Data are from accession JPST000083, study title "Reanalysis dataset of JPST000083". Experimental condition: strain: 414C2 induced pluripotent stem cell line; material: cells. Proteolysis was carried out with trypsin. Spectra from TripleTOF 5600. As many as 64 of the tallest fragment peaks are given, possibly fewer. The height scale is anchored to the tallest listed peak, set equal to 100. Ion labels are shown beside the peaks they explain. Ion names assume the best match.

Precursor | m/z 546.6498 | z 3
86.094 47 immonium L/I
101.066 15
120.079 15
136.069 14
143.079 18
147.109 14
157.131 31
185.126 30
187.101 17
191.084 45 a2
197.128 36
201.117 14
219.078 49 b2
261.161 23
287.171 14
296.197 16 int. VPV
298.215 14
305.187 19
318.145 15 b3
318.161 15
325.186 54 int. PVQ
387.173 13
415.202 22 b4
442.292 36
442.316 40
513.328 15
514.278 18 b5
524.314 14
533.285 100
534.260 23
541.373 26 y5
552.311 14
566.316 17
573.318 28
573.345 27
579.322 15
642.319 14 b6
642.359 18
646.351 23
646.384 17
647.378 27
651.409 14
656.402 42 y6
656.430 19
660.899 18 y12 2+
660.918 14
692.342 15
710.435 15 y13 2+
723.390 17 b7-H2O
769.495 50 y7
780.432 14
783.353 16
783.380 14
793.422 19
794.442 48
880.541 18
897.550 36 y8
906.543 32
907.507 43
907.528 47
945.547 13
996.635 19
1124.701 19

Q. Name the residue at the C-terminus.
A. The residue is lysine (K).

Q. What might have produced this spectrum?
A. SMVPVQVQLDVPVVK
Conf.: 0.99

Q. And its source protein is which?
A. Regulator of chromosome condensation (RCC1, P18754), residues 162 to 176.

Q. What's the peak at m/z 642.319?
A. m/z 642.319 = b6; the first 6 residues (SMVPVQ), charge 1+.

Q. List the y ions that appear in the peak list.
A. y5, y6, y7, y8, y12 and y13.

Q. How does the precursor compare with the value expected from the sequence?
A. Compared with the calculated m/z (546.6480), the error amounts to +3.3 ppm.